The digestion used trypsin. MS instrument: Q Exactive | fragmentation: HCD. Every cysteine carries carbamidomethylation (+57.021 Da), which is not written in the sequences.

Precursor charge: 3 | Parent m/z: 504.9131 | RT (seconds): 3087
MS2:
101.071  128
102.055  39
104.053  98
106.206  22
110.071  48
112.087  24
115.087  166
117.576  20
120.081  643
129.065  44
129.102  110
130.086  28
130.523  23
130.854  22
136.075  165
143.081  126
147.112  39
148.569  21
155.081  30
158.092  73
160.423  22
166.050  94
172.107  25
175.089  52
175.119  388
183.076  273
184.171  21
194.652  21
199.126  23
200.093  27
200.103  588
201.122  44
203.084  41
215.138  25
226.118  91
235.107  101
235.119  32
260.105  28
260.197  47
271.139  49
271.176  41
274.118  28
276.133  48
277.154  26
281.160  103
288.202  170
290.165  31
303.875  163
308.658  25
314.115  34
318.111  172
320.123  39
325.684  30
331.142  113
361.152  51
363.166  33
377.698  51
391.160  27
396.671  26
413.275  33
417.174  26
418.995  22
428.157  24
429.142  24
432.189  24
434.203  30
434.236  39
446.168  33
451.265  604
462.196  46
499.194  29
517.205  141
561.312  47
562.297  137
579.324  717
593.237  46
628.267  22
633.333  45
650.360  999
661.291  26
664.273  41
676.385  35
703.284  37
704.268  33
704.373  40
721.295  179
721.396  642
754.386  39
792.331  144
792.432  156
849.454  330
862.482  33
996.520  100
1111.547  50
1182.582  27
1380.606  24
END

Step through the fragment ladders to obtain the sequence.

The precursor ion (m/z 504.9131, charge 3+) has a neutral mass of 1511.717 Da.

With water plus a proton (19.018) as the starting point, the y ladder from the C-terminus reads:
y1 175.119: +156.101 = R
y2 288.202: +113.083 = L/I
y3 451.265: +163.063 = Y
y4 579.324: +128.059 = Q
y5 650.360: +71.036 = A
y6 721.396: +71.036 = A
y7 792.432: +71.036 = A
y8 849.454: +57.022 = G
y9 996.520: +147.066 = F
y10 1111.547: +115.027 = D
y11 1182.582: +71.035 = A
From the last y ion to the intact peptide (MH+): 330.14 = unidentified residues

Reading from the N-terminal end, the b series starts at a proton (1.007):
b2 200.103: +199.096 = perhaps A + Q (order unknown)
b3 331.142: +131.039 = M
b 517.205: +186.063 = perhaps W, or A + D, or E + G (order unknown)
b 664.273: +147.068 = F
b 721.295: +57.022 = G
b 792.331: +71.036 = A

Sequence with mass gaps: [199.096]MADFGAAAQYLR. Read L as L or I.

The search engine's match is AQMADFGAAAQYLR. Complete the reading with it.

Gap 199.096 -> AQ (199.096)
Its calculated mass is 1511.719 Da, and the precursor gives 1511.717.

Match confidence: almost certain, 99%
Ions assigned:
imm(Q) 101.07
imm(M) 104.05
imm(R-NH3) 112.09
int. AA-CO 115.09
imm(F) 120.08
int. GA 129.07
imm(Y) 136.08
int. AA 143.08
y1-NH3 158.09
a2 172.11
int. MA-CO 175.09
y1 175.12
b2-NH3 183.08
b2 200.10
int. MA 203.08
int. QM 260.11
int. AAQ 271.14
y2-NH3 271.18
int. FGA 276.13
int. YL 277.15
y2 288.20
y4++ 290.17
b3-NH3 314.12
int. MAD 318.11
int. DFG 320.12
y5++ 325.68
b3 331.14
int. AQY 363.17
int. ADFG 391.16
int. AAQY 434.20
y3-NH3 434.24
int. QMAD 446.17
y3 451.27
b5-H2O 499.19
b5 517.21
y4-H2O 561.31
y4-NH3 562.30
y4 579.32
y5-NH3 633.33
y5 650.36
b6 664.27
b7-H2O 703.28
b7-NH3 704.27
y6-NH3 704.37
b7 721.30
y6 721.40
b8 792.33
y7 792.43
y8 849.45
y9 996.52
y10 1111.55
y11 1182.58